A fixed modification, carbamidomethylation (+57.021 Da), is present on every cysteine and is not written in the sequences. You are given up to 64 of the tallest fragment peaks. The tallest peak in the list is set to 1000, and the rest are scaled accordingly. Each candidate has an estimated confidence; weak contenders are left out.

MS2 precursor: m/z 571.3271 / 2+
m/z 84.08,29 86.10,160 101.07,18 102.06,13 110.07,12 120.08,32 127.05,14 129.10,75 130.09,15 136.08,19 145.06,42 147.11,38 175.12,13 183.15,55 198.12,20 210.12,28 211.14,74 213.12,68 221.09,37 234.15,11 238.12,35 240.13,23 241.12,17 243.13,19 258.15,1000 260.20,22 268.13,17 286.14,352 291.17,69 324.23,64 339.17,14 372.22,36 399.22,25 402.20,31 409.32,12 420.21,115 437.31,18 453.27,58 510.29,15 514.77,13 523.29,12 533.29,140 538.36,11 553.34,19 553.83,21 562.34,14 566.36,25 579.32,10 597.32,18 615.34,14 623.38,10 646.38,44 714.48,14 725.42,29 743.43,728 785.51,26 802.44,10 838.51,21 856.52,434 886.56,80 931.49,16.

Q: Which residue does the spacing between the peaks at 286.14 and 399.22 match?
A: The observed gap, 113.08, agrees with the residue mass of leucine or isoleucine (L/I), 113.08.

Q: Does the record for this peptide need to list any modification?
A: Yes, the peptide carries acetylation on the N-terminus.

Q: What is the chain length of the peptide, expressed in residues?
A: Its length is 11 residues.

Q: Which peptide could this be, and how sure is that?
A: {"[+42.0106]-TAAIPLVDTAK": 0.99}

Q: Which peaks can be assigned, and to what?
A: a3 = 258.15 | y7 = 743.43 | y8 = 856.52 | b3 = 286.14 | imm. L/I = 86.10 | y5 = 533.29 | y1-H2O = 129.10 | internal IP = 211.14 | internal IPL = 324.23 | internal IP-CO = 183.15 | y6 = 646.38 | y1 = 147.11 | y7++ = 372.22 | y7-H2O = 725.42 | imm. K-NH3 = 84.08 | b4 = 399.22 | y8-H2O = 838.51 | internal PLVDTA = 597.32 | b3-H2O = 268.13 | y1-NH3 = 130.09

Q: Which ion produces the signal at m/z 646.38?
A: The peak at m/z 646.38 is the ion y6, which here means the last 6 residues (LVDTAK), charge 1+.

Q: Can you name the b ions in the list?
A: b3 and b4.